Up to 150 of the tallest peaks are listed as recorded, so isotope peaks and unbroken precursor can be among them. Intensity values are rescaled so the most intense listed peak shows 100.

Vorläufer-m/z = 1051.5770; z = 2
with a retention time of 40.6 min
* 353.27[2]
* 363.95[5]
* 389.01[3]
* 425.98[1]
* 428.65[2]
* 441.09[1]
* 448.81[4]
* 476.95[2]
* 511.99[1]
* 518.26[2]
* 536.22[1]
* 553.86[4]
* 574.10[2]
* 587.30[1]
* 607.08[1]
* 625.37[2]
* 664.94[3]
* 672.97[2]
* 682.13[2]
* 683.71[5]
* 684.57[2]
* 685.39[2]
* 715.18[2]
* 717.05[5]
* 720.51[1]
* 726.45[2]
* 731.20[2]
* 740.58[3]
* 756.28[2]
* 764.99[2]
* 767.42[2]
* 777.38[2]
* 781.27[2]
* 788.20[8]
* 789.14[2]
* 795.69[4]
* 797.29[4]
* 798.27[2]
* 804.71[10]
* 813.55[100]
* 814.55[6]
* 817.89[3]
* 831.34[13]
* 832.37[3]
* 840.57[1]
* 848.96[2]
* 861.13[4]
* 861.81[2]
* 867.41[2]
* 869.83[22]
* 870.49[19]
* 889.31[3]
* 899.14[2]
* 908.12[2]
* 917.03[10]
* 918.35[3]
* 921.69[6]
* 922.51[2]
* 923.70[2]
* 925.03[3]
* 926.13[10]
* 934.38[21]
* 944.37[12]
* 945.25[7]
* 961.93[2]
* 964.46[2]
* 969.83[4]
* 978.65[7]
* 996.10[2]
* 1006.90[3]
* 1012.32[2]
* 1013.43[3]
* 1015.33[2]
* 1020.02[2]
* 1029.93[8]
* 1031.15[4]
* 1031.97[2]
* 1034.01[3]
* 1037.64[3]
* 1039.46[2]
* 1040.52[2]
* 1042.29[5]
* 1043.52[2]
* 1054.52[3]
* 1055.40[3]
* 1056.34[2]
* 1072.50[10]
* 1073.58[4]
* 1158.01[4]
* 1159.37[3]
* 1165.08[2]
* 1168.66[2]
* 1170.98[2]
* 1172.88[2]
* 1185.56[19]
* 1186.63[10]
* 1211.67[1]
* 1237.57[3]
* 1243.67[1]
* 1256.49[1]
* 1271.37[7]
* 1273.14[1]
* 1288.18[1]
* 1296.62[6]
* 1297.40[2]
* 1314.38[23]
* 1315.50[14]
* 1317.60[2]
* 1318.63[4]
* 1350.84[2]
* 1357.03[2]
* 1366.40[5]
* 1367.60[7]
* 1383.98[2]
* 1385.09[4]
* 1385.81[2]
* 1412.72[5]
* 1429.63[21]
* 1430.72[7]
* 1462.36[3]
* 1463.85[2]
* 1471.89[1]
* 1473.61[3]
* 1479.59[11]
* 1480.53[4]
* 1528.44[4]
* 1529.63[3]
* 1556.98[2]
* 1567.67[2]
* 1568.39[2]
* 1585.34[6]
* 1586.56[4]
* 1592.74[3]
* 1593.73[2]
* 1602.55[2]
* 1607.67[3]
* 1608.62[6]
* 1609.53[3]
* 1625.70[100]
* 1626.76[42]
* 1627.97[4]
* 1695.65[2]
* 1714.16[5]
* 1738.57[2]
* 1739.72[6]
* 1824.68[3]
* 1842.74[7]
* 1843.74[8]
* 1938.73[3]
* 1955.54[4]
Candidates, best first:
- AYELPVDEIQLNSIKEIK [0.99]
Modified residues: none
Molecular formula: C95H156N22O31
Calculated monoisotopic mass: 2101.1307 Da
Precursor error: +4.2 ppm
Explained intensity: 55%
Species: Trichococcus patagoniensis
Precursor neutral mass: 2101.139 Da
Order not fixed by the main ion series: A1-Y2, N12-K15, I17-K18
Fragment annotation:
363.95  b3
389.01  y3
574.10  b5
715.18  y12²⁺
788.20  b7
789.14  b7 M+1
813.55  y14²⁺
831.34  y7
832.37  y7 M+1
869.83  y15²⁺
889.31  a8
934.38  y16²⁺
944.37  y8
945.25  y8 M+1
1012.32  b9-H2O
1054.52  y9-H2O
1055.40  y9-NH3
1056.34  y9-NH3 M+1
1072.50  y9
1073.58  y9 M+1
1185.56  y10
1186.63  y10 M+1
1296.62  y11-H2O
1367.60  b12-H2O
1429.63  y12
1430.72  y12 M+1
1567.67  b14-H2O
1607.67  y14-H2O
1608.62  y14-NH3
1609.53  y14-NH3 M+1
1625.70  y14
1626.76  y14 M+1
1695.65  b15-H2O
1824.68  b16-H2O
1842.74  b16
1843.74  b16 M+1
1938.73  b17-NH3

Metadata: The sample analysed here came from Trichococcus patagoniensis. Conditions of this sample: strain: DSM 18806T; material: cells; treatment: growth at 30 °C; extract: French press lysate, in-gel tryptic digest; fraction: gel slice b. Proteins were cut into peptides with trypsin. MS2 spectra: CID, acquired on LTQ Orbitrap. Expect fragment mass errors of up to 0.5 m/z.